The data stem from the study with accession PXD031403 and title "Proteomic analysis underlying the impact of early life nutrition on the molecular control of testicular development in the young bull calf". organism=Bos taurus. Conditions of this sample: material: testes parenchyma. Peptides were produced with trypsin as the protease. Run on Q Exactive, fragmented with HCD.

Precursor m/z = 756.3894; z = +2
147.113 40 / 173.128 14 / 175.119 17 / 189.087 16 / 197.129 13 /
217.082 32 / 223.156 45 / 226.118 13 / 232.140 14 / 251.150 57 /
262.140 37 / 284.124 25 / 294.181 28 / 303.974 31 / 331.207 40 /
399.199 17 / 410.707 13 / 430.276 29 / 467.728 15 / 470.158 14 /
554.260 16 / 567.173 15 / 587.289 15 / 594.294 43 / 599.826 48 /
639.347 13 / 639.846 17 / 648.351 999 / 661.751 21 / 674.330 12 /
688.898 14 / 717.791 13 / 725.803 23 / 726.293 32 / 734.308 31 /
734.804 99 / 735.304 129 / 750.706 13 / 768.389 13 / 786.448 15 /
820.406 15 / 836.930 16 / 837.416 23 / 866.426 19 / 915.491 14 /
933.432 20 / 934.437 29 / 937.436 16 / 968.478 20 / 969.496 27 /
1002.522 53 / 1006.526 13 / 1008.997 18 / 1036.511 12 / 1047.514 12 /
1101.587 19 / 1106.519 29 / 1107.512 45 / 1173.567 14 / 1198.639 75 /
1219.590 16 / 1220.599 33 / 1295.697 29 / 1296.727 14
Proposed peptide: SEPPVSEQLDVVGR (99%)
Elemental formula: C64H106N18O24; Precursor mass error: +1.0 ppm; Share of listed intensity explained: 55%; Cleavages seen: 10 of 13; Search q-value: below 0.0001; Source protein: Phosphofurin acidic cluster sorting protein 1 (PACS1, A0AAA9TF84); Residues: 695-708; Precursor neutral mass: 1510.764 Da; Order not fixed by the main ion series: S1-E2, Q8-D10
Marked peaks:
147.113 40 ? / 173.128 14 ? / 175.119 17 y1 / 189.087 16 a2 / 197.129 13 internal PV /
217.082 32 b2 / 223.156 45 ? / 226.118 13 ? / 232.140 14 y2 / 251.150 57 ? /
262.140 37 ? / 284.124 25 ? / 294.181 28 internal PPV / 303.974 31 ? / 331.207 40 y3 /
399.199 17 ? / 410.707 13 ? / 430.276 29 y4 / 467.728 15 ? / 470.158 14 ? /
554.260 16 ? / 567.173 15 ? / 587.289 15 ? / 594.294 43 ? / 599.826 48 y11^2+ /
639.347 13 y12-H2O^2+ / 639.846 17 y12-NH3^2+ / 648.351 999 y12^2+ / 661.751 21 ? / 674.330 12 ? /
688.898 14 ? / 717.791 13 ? / 725.803 23 ? / 726.293 32 ? / 734.308 31 ? /
734.804 99 ? / 735.304 129 ? / 750.706 13 ? / 768.389 13 ? / 786.448 15 y7 /
820.406 15 ? / 836.930 16 ? / 837.416 23 ? / 866.426 19 ? / 915.491 14 y8 /
933.432 20 ? / 934.437 29 ? / 937.436 16 ? / 968.478 20 ? / 969.496 27 ? /
1002.522 53 y9 / 1006.526 13 ? / 1008.997 18 ? / 1036.511 12 ? / 1047.514 12 ? /
1101.587 19 y10 / 1106.519 29 ? / 1107.512 45 ? / 1173.567 14 ? / 1198.639 75 y11 /
1219.590 16 ? / 1220.599 33 ? / 1295.697 29 y12 / 1296.727 14 ?